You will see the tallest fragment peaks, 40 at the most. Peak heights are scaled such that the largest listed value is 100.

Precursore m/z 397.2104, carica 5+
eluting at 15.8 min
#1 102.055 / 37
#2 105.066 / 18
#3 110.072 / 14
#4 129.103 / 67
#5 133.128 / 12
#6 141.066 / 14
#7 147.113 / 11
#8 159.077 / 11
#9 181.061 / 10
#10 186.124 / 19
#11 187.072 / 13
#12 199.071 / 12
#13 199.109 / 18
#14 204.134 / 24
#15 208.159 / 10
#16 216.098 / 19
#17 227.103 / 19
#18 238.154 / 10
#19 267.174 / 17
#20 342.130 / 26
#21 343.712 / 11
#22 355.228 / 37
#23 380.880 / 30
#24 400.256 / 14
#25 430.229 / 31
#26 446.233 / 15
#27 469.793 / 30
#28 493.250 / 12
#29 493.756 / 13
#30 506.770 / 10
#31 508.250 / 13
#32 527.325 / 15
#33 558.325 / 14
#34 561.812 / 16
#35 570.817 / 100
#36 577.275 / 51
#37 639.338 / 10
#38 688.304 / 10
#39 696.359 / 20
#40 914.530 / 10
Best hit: VGKNEQGEPEDLKKPEGK, probable, 90%
Calculated monoisotopic mass: 1981.0116 Da
Precursor error: +2.0 ppm
Protein match: E3 ubiquitin-protein ligase RNF213 (RNF213, Q63HN8)
Precursor neutral mass: 1981.016 Da
Order taken from the database: V1-E8, P9-E10, P15-E16
Fragment matches:
#1 102.055 / 37 <imm(E)>
#2 105.066 / 18 <?>
#3 110.072 / 14 <?>
#4 129.103 / 67 <a_2+>
#5 133.128 / 12 <?>
#6 141.066 / 14 <?>
#7 147.113 / 11 <y_1+>
#8 159.077 / 11 <GE-CO internal>
#9 181.061 / 10 <?>
#10 186.124 / 19 <y_2-H2O+>
#11 187.072 / 13 <GE internal>
#12 199.071 / 12 <?>
#13 199.109 / 18 <EP-CO internal>
#14 204.134 / 24 <y_2+>
#15 208.159 / 10 <?>
#16 216.098 / 19 <?>
#17 227.103 / 19 <EP internal>
#18 238.154 / 10 <?>
#19 267.174 / 17 <y_7+++>
#20 342.130 / 26 <PED internal>
#21 343.712 / 11 <y_6++>
#22 355.228 / 37 <?>
#23 380.880 / 30 <y_10+++>
#24 400.256 / 14 <y_7++>
#25 430.229 / 31 <y_4+>
#26 446.233 / 15 <?>
#27 469.793 / 30 <?>
#28 493.250 / 12 <?>
#29 493.756 / 13 <?>
#30 506.770 / 10 <?>
#31 508.250 / 13 <?>
#32 527.325 / 15 <?>
#33 558.325 / 14 <y_5+>
#34 561.812 / 16 <y_10-H2O++>
#35 570.817 / 100 <y_10++>
#36 577.275 / 51 <?>
#37 639.338 / 10 <?>
#38 688.304 / 10 <?>
#39 696.359 / 20 <?>
#40 914.530 / 10 <y_8+>

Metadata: Taxon: Homo sapiens. Sample conditions: extract: whole proteome; method: triplex SILAC (light/medium/heavy), basic reversed-phase fractionation, Q Exactive; silac mix: light DMSO, medium lenalidomide 1 uM, heavy lenalidomide 10 uM; fraction: 06. The digesting enzyme was trypsin. Fragmentation mode: HCD.